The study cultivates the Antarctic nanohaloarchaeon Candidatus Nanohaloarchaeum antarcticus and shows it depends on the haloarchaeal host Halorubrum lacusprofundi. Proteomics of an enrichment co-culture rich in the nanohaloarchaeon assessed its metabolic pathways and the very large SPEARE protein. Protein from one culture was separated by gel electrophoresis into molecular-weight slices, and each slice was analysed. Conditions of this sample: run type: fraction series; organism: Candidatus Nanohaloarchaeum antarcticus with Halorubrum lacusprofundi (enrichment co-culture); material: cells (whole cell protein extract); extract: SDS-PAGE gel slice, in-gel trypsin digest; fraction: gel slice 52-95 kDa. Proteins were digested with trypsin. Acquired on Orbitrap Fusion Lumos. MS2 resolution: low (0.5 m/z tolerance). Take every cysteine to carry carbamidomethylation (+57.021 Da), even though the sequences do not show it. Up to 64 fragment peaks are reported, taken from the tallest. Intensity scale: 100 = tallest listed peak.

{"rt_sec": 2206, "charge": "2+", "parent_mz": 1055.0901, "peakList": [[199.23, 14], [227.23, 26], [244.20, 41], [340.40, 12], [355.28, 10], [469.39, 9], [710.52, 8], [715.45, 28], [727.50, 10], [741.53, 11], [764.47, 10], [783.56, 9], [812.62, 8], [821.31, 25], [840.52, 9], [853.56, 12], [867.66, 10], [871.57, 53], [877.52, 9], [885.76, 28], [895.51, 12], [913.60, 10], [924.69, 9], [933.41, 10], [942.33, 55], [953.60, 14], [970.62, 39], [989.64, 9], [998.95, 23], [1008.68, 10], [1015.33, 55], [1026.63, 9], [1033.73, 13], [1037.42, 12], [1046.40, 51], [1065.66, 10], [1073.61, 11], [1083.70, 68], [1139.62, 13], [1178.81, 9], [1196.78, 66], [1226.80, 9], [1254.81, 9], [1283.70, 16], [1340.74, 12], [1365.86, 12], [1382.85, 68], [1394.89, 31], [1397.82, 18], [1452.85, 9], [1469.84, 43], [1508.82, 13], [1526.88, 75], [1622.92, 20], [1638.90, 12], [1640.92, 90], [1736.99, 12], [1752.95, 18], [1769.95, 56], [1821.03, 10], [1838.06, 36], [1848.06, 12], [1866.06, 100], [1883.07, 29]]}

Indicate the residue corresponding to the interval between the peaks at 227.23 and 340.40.
The gap comes to 113.17. The residue that fits is leucine or isoleucine (L/I), residue mass 113.08.

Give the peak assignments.
b17 1866.06; y15 1640.92; y14 1526.88; y10 1083.70; y12 1382.85; y11 1196.78; y16 1769.95; y17++ 942.33; y8 871.57; precursor-H2O++ 1046.40; y13 1469.84; y2 244.20; y9 970.62; b12 1394.89; y17 1883.07; y16++ 885.76; y7 715.45; b2 227.23; y15++ 821.31; y18++ 998.95; y15-H2O 1622.92; y16-NH3 1752.95; a2 199.23; y9-NH3 953.60; b10 1139.62; y14-H2O 1508.82; b16 1736.99; b8-H2O 895.51; y12-NH3 1365.86; b3 340.40; y8-H2O 853.56; b17-H2O 1848.06; b8 913.60; y10-H2O 1065.66; b9-H2O 1008.68; y3-H2O 355.28; b7 727.50; y11-H2O 1178.81; b9 1026.63; y13-NH3 1452.85; y18-H2O++ 989.64; b4 469.39; b7-NH3 710.52

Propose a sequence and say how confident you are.
LLLENGSWLLVRPSGTEPK
Confidence: secure